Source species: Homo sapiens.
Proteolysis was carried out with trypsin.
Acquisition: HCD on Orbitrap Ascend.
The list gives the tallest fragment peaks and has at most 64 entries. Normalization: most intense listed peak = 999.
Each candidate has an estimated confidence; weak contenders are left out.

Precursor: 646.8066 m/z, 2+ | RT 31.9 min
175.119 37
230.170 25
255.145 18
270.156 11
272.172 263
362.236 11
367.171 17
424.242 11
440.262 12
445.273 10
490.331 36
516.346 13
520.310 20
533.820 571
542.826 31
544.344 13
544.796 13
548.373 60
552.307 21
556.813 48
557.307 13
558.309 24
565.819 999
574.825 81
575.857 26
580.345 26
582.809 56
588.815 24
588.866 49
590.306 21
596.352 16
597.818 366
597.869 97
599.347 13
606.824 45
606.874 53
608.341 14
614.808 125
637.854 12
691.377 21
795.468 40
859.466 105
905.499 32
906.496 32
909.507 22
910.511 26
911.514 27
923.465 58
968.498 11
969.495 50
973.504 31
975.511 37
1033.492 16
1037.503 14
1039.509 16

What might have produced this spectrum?
(tmtpro)-GM(ox)VM(ox)VS(ph)PR
Assignment confidence: near certain

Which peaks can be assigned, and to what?
175.12 y1 | 255.15 y2-NH3 | 272.17 y2 | 362.24 b1 | 440.26 y4-H3PO4 | 445.27 b2-CH4SO | 544.34 b3-CH4SO | 580.35 a3 | 597.82 precursor-H3PO4²⁺ | 608.34 b3 | 614.81 precursor-CH4SO²⁺ | 691.38 b4-CH4SO | 923.47 b6-H3PO4

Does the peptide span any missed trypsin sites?
None present.

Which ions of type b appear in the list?
b1 and b3.

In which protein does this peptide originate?
GTP-binding protein 1 (GTPBP1, O00178), residues 476 to 483.